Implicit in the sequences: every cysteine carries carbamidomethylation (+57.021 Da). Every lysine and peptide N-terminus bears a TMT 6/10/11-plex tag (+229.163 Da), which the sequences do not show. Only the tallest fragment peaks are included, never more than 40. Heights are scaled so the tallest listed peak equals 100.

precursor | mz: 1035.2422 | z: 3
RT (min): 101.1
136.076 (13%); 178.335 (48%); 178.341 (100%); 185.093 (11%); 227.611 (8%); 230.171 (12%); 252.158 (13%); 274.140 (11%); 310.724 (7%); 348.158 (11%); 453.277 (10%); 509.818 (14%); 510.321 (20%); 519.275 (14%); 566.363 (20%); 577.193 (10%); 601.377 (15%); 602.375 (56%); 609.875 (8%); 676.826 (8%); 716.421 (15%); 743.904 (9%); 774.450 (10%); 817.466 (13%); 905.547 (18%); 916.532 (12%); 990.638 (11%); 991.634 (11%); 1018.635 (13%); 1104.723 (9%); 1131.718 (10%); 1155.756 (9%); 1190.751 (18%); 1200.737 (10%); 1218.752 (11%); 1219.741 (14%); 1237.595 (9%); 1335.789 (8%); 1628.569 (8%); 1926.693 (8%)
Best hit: RYTIAALLSPYSYSTTAVVTNPKE [0.90]
Modifications: only the fixed ones; Monoisotopic mass: 3102.7007 Da; Mass error: +1.3 ppm; Intensity explained: 48%; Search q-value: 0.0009; Organism: Homo sapiens
Interpreted peaks:
602.38,y3
716.42,y4
817.47,y5
916.53,y6
905.55,b6
453.28,b6++
1018.64,b7
509.82,b7++
1131.72,b8
566.36,b8++
1218.75,b9
609.88,b9++
1200.74,b9-H2O
774.45,b12-H2O++
990.64,a7
1190.75,a9
274.14,int TTA
348.16,int SPY
136.08,imm. Y
230.17,whole tag
991.63,a7 M+1

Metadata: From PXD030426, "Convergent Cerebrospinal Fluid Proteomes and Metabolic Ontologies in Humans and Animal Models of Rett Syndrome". The study's record names Homo sapiens and Rattus norvegicus. Digested with trypsin. Spectra were acquired by HCD fragmentation; the instrument was Orbitrap Fusion Lumos.